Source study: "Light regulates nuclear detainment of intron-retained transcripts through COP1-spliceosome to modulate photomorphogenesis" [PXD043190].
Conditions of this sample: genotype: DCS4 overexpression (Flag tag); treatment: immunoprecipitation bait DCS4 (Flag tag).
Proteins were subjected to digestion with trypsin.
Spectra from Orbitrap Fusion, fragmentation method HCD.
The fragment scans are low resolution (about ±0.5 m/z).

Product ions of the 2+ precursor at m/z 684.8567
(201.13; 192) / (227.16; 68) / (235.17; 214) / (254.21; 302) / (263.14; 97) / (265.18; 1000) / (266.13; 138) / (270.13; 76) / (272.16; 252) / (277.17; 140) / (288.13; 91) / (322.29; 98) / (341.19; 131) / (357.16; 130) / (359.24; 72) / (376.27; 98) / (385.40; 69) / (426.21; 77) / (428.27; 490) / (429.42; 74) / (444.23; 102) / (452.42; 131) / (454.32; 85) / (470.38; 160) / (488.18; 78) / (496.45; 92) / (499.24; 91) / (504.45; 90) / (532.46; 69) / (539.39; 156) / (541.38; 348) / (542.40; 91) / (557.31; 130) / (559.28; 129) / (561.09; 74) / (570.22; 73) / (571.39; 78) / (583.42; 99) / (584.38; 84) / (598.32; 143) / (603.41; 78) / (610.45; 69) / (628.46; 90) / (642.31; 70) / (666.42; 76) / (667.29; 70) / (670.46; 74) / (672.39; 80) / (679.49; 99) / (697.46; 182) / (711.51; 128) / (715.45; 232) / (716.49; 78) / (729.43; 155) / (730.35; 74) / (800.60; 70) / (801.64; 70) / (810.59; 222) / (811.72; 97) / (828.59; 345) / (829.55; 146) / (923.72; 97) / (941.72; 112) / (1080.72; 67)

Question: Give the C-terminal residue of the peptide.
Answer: Methionine [M].

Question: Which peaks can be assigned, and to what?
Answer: 265.18 y2+ +VM[Oxidation], 428.27 y3+ +Y, 541.38 y4+ +I, 697.46 y6+ +GV, 201.13 b2+ +IS, 272.16 b3+ +A, 385.40 b4+ +L, 672.39 b7+ +SEA, 729.43 b8+ +G, 828.59 b9+ +V, 941.72 b10+ +I, 254.21 b3-H2O+, 454.32 b5-H2O+, 583.42 b6-H2O+, 711.51 b8-H2O+, 810.59 b9-H2O+, 800.60 a9+, 429.42 y3+ iso1, 542.40 y4+ iso1, 730.35 b8+ iso1, 811.72 b9-H2O+ iso1, 829.55 b9+ iso1

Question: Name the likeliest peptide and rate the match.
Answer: ISALSEAGVIYVM[Oxidation]
Assignment confidence: high, 99%

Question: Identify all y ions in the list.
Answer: y2, y3, y4 and y6.

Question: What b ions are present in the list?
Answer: b2, b3, b4, b7, b8, b9 and b10.

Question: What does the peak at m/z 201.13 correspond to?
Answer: Identity of m/z 201.13: b2+ - the first 2 residues (IS), charge 1+.